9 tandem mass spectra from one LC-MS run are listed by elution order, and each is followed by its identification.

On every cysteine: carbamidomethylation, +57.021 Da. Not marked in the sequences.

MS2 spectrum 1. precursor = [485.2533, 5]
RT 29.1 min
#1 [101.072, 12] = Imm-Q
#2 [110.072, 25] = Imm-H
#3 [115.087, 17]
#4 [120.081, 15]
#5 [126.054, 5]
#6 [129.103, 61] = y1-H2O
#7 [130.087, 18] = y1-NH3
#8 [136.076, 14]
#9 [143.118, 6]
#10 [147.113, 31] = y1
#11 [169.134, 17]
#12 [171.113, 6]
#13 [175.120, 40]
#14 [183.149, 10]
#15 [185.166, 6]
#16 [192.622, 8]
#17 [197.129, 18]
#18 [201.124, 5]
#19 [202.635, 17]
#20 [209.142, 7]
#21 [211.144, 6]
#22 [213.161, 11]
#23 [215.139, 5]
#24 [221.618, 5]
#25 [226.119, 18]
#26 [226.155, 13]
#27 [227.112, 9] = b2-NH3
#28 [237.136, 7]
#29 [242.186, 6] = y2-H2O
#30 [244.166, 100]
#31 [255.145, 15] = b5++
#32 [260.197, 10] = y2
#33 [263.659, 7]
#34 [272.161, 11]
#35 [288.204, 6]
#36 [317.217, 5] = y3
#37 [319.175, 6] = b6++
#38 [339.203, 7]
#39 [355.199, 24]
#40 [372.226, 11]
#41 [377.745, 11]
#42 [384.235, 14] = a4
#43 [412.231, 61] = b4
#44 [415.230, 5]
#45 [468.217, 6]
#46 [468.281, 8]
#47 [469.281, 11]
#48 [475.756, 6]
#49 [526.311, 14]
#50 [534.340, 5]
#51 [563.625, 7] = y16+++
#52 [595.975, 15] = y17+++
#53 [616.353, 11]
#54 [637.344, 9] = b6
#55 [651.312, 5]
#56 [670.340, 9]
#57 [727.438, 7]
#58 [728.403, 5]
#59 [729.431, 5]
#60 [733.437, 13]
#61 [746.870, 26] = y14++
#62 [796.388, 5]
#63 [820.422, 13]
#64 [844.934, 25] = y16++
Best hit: SRPAPQPPVPRPEHCEGAAAGLK 90%
Chemical formula: C104H168N34O31S | Bonds covered: 8 of 22 | Taxon: Homo sapiens | Observed mass: 2421.230 Da

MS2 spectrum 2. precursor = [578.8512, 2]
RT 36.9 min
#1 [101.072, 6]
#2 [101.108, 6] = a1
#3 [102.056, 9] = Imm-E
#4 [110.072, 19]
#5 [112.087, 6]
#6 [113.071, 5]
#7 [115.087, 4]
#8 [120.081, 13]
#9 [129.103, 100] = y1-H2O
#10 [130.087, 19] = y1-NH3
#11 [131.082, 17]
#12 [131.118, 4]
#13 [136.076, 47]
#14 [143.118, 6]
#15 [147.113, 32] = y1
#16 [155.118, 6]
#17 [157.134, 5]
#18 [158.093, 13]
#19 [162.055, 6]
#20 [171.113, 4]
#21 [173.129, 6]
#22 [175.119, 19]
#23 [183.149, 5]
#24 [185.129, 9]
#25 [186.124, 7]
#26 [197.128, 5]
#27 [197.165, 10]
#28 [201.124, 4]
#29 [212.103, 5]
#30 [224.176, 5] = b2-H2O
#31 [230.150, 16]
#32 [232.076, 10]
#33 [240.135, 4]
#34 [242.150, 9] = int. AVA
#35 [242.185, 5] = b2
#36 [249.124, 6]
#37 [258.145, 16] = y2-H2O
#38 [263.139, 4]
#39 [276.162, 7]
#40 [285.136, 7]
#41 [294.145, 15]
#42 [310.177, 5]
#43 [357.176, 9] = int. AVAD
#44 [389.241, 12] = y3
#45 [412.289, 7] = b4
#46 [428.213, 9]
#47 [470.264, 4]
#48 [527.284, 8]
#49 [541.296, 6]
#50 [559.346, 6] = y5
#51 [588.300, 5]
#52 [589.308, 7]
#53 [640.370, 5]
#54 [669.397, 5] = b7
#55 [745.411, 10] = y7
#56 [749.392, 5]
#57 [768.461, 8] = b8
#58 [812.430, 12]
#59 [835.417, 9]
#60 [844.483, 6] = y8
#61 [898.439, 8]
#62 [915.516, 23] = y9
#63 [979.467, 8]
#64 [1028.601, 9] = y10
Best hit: KLAVADAVIEK 99%
Chemical formula: C52H93N13O16 | Bonds covered: 8 of 10 | Taxon: Homo sapiens | Observed mass: 1155.688 Da

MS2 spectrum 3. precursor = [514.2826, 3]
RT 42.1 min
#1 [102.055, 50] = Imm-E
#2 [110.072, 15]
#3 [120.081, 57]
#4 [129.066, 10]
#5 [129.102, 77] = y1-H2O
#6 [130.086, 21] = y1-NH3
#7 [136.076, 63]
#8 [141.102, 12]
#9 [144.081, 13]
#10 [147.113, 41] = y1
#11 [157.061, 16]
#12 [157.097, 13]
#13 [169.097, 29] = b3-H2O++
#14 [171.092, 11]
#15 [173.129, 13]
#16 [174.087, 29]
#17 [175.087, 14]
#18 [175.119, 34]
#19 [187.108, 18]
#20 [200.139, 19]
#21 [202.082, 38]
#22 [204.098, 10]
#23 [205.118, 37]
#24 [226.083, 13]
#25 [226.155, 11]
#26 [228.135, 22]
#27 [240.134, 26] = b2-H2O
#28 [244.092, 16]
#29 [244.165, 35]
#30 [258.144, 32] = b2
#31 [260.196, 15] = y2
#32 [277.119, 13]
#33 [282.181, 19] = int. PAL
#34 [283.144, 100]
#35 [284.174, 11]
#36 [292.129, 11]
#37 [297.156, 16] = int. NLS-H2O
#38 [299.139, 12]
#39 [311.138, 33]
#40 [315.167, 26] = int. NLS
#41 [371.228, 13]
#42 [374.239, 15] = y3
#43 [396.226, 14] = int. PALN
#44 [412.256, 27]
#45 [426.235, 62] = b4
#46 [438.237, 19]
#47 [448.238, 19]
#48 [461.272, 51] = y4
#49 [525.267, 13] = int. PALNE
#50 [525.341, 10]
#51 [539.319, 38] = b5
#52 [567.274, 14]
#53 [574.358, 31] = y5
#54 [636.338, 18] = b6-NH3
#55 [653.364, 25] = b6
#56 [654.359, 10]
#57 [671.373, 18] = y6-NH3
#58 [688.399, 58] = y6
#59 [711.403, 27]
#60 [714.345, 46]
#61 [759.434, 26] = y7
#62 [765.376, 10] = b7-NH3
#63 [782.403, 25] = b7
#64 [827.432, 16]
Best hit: KEPALNEANLSNLK 99%
Chemical formula: C66H113N19O23 | Bonds covered: 11 of 13 | Taxon: Homo sapiens | Observed mass: 1539.826 Da

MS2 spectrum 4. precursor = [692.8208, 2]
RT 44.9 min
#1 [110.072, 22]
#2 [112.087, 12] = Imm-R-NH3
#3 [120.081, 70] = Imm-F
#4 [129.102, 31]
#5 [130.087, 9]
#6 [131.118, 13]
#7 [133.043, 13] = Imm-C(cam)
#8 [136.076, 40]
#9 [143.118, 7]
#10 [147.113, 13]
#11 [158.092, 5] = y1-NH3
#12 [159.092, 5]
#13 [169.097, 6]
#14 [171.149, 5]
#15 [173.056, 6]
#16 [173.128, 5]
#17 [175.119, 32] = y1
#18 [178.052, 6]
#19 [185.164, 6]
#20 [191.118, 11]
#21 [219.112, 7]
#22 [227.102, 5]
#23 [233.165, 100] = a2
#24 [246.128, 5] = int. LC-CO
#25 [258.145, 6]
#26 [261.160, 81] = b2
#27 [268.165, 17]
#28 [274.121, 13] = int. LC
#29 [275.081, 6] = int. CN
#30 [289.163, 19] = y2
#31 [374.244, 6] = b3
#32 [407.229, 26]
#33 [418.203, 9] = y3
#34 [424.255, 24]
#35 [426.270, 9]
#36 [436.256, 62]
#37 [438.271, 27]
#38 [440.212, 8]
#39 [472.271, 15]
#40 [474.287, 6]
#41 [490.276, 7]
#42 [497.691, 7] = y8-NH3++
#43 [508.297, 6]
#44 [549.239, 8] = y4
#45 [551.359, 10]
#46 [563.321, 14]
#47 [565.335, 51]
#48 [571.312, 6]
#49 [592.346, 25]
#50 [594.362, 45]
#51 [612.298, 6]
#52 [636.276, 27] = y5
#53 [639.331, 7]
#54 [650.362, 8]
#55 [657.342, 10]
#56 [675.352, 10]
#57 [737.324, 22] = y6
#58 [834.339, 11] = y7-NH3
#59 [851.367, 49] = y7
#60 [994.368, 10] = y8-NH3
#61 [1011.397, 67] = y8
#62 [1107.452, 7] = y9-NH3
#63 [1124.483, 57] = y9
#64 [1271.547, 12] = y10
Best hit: IFLCNTSMENR 99%
Chemical formula: C57H93N17O19S2 | Bonds covered: 10 of 10 | Taxon: Homo sapiens | Observed mass: 1383.627 Da

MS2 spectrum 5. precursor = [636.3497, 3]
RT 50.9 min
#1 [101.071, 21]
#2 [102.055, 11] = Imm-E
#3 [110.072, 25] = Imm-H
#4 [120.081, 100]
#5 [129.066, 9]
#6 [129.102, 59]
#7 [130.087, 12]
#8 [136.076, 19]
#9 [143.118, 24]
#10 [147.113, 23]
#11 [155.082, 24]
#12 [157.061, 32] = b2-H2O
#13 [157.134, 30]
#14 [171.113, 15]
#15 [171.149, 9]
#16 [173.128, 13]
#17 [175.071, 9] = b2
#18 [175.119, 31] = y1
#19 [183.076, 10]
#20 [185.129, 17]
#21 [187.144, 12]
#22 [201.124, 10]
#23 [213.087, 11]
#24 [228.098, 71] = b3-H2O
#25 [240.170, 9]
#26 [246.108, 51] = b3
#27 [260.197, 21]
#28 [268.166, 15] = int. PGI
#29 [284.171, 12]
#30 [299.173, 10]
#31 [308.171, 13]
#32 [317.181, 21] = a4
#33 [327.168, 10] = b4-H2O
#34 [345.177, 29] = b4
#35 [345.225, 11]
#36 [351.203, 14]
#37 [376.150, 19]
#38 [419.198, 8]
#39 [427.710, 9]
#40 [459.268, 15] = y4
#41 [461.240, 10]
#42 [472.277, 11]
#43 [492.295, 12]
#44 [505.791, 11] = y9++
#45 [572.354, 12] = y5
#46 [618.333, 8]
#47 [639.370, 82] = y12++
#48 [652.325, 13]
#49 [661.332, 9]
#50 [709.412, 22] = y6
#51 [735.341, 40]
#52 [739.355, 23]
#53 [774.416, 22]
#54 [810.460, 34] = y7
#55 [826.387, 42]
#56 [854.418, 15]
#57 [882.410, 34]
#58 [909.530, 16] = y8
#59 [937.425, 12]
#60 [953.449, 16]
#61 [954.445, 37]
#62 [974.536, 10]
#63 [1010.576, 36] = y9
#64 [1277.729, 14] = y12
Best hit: SSAVVGEPGITVTHLAVNR 99%
Chemical formula: C82H139N25O27 | Bonds covered: 11 of 18 | Taxon: Homo sapiens | Observed mass: 1906.027 Da

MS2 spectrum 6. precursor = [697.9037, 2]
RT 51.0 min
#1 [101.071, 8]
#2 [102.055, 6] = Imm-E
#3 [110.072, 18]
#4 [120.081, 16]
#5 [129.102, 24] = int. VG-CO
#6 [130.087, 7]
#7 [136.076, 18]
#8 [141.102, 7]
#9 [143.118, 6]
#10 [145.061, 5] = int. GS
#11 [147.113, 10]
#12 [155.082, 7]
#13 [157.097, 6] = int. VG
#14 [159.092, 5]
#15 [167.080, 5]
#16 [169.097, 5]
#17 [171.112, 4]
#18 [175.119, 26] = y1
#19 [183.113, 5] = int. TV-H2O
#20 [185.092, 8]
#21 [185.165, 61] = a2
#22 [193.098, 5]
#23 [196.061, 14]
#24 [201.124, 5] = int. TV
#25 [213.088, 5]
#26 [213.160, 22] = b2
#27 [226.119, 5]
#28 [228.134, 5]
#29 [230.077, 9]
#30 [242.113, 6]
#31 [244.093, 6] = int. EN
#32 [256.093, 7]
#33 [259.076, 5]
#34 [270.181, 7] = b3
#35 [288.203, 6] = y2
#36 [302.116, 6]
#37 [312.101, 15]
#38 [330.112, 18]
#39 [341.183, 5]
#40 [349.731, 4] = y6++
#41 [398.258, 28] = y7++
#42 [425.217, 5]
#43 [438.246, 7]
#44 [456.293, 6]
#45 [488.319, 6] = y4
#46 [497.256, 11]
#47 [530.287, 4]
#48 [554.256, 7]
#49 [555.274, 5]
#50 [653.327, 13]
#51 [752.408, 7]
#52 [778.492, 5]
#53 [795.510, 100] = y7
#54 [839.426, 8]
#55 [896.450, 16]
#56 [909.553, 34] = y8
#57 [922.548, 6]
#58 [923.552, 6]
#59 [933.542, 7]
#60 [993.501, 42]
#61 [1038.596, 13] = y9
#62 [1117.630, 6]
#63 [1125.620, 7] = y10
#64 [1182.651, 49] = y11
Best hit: LVGSENPPLTVIR 99%
Chemical formula: C62H107N17O19 | Bonds covered: 9 of 12 | Taxon: Homo sapiens | Observed mass: 1393.793 Da

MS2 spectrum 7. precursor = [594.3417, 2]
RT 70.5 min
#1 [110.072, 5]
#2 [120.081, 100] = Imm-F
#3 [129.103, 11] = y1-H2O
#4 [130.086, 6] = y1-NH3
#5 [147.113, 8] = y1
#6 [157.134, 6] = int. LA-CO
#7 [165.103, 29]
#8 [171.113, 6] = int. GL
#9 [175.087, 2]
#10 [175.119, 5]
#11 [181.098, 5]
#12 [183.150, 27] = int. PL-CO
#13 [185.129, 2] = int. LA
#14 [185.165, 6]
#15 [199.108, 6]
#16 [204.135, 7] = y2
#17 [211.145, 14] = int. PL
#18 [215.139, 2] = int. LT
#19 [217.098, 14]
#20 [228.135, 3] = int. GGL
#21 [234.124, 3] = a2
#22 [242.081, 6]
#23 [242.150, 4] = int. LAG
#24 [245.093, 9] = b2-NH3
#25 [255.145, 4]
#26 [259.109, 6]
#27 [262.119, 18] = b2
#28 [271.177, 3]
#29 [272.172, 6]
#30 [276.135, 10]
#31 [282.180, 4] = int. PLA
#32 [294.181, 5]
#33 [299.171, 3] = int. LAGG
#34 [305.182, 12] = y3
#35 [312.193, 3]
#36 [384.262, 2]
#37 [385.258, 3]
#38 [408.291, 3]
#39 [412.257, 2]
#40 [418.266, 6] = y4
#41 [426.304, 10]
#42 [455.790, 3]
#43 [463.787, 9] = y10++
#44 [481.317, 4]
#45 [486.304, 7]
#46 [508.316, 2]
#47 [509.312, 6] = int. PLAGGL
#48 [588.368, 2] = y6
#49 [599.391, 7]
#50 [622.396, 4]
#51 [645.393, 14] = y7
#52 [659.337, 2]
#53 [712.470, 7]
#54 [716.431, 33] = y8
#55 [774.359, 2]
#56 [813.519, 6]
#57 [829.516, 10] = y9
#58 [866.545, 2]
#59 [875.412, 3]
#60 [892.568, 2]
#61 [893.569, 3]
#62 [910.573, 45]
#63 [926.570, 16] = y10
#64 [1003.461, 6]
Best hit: FNPLAGGLLTGK 99%
Chemical formula: C55H90N14O15 | Bonds covered: 9 of 11 | Taxon: Homo sapiens | Observed mass: 1186.669 Da

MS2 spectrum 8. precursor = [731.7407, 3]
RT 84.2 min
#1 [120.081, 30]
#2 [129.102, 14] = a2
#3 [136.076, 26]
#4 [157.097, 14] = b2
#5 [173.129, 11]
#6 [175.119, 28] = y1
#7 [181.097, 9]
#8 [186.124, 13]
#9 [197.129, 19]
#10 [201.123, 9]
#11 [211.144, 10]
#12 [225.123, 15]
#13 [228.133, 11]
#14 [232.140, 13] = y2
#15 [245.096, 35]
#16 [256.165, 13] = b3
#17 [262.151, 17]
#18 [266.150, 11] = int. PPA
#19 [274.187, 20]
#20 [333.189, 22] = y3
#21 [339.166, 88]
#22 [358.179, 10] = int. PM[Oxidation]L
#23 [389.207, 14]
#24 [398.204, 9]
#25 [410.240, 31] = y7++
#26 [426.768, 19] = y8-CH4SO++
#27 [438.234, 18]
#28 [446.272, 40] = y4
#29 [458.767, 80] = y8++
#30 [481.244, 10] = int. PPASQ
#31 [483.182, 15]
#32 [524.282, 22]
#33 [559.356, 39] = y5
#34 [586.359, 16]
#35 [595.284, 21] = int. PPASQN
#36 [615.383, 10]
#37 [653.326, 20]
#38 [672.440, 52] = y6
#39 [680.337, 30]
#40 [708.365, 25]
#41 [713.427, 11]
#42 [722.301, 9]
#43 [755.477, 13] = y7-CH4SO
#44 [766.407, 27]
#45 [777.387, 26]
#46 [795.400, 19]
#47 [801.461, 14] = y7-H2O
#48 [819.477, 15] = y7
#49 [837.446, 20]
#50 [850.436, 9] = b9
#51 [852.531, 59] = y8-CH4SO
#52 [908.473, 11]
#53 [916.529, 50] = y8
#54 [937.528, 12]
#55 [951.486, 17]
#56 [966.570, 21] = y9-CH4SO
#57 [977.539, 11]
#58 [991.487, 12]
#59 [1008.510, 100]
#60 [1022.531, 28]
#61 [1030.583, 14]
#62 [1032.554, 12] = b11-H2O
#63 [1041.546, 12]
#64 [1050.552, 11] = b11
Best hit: VGVPPASQNLSINPM[Oxidation]LLLTGR 99%
Chemical formula: C96H165N27O29S | Bonds covered: 12 of 20 | Taxon: Homo sapiens | Observed mass: 2192.200 Da

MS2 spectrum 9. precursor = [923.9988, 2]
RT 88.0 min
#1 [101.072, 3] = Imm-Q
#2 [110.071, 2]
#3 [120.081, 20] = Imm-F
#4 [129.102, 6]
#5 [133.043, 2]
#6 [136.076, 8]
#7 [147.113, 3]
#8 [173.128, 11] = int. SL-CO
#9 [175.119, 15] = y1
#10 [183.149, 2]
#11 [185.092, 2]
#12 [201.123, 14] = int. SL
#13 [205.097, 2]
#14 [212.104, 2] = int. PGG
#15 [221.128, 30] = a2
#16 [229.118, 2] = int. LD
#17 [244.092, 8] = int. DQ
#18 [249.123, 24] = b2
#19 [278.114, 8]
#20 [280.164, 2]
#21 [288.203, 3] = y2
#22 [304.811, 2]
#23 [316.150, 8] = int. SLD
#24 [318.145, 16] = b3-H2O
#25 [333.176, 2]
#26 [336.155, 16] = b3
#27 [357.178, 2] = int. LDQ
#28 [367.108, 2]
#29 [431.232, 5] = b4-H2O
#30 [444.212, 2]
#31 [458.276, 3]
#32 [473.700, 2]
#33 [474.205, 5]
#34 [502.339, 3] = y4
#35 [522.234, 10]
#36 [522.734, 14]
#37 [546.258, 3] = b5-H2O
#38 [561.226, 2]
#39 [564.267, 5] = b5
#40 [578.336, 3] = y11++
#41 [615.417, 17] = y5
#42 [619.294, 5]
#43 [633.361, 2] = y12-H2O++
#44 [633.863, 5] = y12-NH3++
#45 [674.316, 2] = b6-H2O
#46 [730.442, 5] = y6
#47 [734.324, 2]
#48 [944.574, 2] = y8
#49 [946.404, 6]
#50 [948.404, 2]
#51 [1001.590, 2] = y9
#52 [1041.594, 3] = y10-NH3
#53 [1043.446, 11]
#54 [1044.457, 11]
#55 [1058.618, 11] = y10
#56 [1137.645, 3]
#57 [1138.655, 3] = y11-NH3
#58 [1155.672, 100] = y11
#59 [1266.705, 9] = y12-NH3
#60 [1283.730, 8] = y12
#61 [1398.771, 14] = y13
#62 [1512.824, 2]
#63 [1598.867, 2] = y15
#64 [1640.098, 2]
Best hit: TFSLDQPGGTLDLTLIR 99%
Chemical formula: C82H135N21O27 | Bonds covered: 13 of 16 | Taxon: Homo sapiens | Observed mass: 1845.983 Da

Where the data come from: The sample was sourced from Homo sapiens. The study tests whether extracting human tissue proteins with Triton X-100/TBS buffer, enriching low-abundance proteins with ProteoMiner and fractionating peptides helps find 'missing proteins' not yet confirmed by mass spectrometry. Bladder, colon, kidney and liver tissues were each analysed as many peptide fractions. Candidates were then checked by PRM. Sample conditions: material: liver tissue; method: LC-MS/MS, Q Exactive HF. Dissociation method: HCD.